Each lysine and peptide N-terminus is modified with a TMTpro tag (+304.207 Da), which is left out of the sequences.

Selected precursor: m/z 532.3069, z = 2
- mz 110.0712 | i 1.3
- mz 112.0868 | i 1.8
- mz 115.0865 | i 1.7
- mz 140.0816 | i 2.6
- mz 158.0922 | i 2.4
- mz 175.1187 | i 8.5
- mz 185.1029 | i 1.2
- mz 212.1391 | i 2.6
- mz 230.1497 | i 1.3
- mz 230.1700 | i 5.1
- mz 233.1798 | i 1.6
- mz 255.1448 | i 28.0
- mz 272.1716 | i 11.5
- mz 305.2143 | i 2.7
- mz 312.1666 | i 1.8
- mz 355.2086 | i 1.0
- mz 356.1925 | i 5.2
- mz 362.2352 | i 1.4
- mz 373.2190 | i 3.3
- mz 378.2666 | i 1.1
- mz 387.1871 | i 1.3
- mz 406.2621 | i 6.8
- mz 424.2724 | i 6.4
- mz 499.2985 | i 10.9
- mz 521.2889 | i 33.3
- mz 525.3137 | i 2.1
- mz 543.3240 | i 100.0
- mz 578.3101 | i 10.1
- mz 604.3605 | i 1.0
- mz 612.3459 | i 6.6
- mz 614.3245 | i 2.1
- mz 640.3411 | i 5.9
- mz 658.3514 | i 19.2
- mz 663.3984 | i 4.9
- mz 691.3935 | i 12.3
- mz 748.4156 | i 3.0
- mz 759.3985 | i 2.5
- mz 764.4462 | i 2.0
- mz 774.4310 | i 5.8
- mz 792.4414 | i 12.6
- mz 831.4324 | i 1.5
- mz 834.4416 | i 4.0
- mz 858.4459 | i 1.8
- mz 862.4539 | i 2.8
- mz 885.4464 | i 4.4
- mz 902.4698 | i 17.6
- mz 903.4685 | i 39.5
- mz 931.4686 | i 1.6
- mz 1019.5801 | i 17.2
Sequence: TN(deam)GITPR
Estimated confidence: 99%
Also possible: none in contention
Mods: deamidation on N2; Formula: C39[13C]7H79N11[15N]2O15; Explained intensity: 66%; Backbone bonds with an ion: 6 of 6; Measured neutral mass: 1062.599 Da; Residues the ladder does not order: none
What each peak is: 112.09 (immonium R-NH3), 158.09 (y1-NH3), 175.12 (y1), 255.14 (y2-NH3), 272.17 (y2), 305.21 (tag ion), 355.21 (y3-H2O), 356.19 (y3-NH3), 373.22 (y3), 378.27 (a1), 387.19 (internal N(deam)GIT), 406.26 (b1), 521.29 (b2), 525.31 (y5-H2O), 543.32 (y5), 578.31 (b3), 640.34 (y6-H2O), 658.35 (y6), 663.40 (a4), 691.39 (b4), 764.45 (a5), 774.43 (b5-H2O), 792.44 (b5)

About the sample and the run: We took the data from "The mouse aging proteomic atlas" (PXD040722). The sample is from Mus musculus. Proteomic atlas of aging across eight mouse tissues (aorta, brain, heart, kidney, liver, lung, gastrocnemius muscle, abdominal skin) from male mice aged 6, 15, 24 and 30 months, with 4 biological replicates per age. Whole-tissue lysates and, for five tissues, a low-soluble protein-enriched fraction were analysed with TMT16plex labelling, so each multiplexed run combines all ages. Sample conditions: strain: C57BL/6J; genotype: wild type; mixed in run: ages 6, 15, 24 and 30 months. Proteins were digested with trypsin. The measurements were made on Orbitrap Fusion Lumos.